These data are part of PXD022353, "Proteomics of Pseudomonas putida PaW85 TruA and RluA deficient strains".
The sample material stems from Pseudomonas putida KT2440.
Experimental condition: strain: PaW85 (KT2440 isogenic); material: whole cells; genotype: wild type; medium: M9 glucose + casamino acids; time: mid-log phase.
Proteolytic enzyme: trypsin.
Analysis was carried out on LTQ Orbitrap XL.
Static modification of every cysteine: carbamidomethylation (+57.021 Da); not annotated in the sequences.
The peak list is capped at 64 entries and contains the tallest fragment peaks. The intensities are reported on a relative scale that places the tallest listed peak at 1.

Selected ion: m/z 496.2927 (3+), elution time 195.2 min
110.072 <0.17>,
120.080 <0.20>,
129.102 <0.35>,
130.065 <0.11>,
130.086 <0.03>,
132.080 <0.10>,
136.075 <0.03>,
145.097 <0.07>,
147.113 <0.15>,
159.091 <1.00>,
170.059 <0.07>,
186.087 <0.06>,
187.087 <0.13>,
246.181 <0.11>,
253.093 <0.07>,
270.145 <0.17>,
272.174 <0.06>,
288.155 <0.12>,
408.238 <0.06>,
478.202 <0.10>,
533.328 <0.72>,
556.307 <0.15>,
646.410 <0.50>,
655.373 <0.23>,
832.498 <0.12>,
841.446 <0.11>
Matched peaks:
ion	m/z
y1 +K	147.113
y2 +V	246.181
y5 +SSL	533.328
y6 +I	646.410
y7 +W	832.498
b2 +GQ	186.087
b5 +KLE	556.307
b6 +V	655.373
b7 +W	841.446
y1-H2O	129.102
y1-NH3	130.086
y7-NH3++	408.238
b5-NH3++	270.145
internal ISS	288.155
immonium W	159.091
What it could be:
#1 GQKLEVWISSLVK - confident
Calculated monoisotopic mass: 1485.8555 Da
Share of listed intensity explained: 78%
Bond coverage: 7 of 12
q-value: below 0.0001
Order not fixed by the main ion series: G1-Q2, K3-E5, S9-L11